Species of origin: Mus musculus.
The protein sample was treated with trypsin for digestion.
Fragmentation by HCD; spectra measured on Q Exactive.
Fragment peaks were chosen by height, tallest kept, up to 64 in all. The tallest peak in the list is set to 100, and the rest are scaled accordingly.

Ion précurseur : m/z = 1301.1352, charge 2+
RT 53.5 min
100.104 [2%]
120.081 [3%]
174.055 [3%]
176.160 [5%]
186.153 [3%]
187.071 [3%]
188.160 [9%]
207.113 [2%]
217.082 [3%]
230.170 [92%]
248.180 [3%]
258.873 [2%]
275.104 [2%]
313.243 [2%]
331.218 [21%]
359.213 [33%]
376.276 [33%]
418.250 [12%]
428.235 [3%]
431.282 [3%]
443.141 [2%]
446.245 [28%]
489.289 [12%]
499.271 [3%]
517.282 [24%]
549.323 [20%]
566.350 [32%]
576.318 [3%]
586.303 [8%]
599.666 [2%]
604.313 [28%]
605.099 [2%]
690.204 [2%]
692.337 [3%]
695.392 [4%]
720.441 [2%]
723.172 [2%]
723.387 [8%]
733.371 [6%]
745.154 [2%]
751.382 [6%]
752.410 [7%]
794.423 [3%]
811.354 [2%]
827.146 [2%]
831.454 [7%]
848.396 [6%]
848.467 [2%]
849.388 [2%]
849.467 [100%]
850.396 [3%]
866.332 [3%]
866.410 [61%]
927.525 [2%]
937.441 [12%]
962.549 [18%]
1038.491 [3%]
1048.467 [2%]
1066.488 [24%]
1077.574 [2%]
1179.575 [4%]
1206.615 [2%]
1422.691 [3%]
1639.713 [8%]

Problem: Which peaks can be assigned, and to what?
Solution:
y1	376.276
y2	566.350
y3	695.392
y4	752.410
y5	849.467
y6	962.549
y7	1077.574
y8	1206.615
y10	1422.691
b1	359.213
b2	446.245
b3	517.282
b4	604.313
b5	751.382
b6	866.410
b7	937.441
b8	1066.488
b9	1179.575
b13	1639.713
y2-NH3	549.323
y5-H2O	831.454
b2-H2O	428.235
b3-H2O	499.271
b4-H2O	586.303
b5-H2O	733.371
b6-H2O	848.396
a1	331.218
a2	418.250
a3	489.289
a4	576.318
a5	723.387
a8	1038.491
DA internal	187.071
SE internal	217.082
imm(F)	120.081
tag ion	230.170

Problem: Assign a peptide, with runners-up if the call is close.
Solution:
1. [+229.1629]-ESASFDAEISEEDIPGEW[+3.9949]K[+229.1629], highly likely, 90%

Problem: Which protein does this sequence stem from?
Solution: Titin (Ttn, A2ASS6), residues 13201 to 13219.